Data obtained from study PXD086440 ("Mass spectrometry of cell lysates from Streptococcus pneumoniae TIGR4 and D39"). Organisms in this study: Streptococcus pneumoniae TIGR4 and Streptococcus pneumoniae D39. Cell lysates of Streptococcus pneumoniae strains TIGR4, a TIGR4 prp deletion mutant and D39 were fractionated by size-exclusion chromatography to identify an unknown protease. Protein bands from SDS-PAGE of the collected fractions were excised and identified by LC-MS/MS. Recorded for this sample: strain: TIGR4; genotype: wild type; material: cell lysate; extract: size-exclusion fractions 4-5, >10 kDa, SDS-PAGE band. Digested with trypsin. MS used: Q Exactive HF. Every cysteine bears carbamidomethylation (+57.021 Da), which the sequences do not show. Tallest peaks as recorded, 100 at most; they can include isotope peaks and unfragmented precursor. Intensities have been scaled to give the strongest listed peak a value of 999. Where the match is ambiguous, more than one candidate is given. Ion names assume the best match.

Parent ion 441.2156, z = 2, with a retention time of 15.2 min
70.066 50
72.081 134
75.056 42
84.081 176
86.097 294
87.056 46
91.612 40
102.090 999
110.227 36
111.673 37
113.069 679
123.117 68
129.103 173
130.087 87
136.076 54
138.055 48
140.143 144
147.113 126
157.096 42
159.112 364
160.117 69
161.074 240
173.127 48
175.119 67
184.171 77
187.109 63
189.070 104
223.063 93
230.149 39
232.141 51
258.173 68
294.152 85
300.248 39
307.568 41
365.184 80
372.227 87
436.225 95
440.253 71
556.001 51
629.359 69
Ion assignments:
y1	147.11
y2	294.15
y3	365.18
y4	436.23
b2	189.07
y1-H2O	129.10
y1-NH3	130.09
y2-CH4SO	230.15
y4-CH4SO	372.23
a2	161.07
immonium K-NH3	84.08
immonium L/I	86.10
Proposed sequence: GMGSIAAM[Oxidation]K
Reliability: very high
PTMs: oxidation on M8 | Theoretical neutral mass: 880.4147 Da | Intensity explained: 31% | Taxon: Streptococcus pneumoniae | Observed mass: 880.417 Da | Residues whose order the peaks leave open: G1-M2, G3-I5